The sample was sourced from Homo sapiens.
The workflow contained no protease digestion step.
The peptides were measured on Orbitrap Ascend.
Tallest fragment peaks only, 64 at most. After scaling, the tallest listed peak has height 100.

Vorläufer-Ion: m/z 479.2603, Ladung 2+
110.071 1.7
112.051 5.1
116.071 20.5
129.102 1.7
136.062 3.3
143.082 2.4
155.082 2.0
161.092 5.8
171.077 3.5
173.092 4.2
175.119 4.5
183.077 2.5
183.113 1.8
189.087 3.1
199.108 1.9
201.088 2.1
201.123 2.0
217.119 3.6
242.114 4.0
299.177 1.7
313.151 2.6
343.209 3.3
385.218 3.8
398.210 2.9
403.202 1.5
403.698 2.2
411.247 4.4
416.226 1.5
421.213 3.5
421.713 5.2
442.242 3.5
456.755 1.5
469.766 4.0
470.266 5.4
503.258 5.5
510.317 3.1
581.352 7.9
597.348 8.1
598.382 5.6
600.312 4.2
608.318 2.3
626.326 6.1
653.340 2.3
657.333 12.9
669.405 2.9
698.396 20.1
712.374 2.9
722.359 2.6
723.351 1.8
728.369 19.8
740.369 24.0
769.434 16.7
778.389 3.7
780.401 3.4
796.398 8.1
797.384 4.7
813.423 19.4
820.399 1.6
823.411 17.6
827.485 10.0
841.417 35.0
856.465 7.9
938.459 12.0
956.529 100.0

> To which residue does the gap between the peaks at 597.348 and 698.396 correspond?
Here the gap is 101.048, a match for threonine (T) with its residue mass of 101.048.

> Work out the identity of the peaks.
  175.119 y_1 +R
  411.247 y_3 +HV
  510.317 y_4 +V
  597.348 y_5 +S
  299.177 y_5^2
  698.396 y_6 +T
  769.434 y_7 +A
  385.218 y_7^2
  856.465 y_8 +S
  189.087 b_2 +TS
  171.077 b_2-18
  242.114 b_3-18
  161.092 a_2
  110.071 immonium H

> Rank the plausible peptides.
1. TSATSVHVR, probability 99%

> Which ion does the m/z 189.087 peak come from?
Peak m/z 189.087 -> b_2: the first 2 residues (TS), charge 1+.

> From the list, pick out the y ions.
y1, y3, y4, y5, y6, y7 and y8.

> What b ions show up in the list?
b2.

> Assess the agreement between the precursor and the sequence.
The calculated m/z equals 479.2592; accordingly, the error equals +2.2 ppm.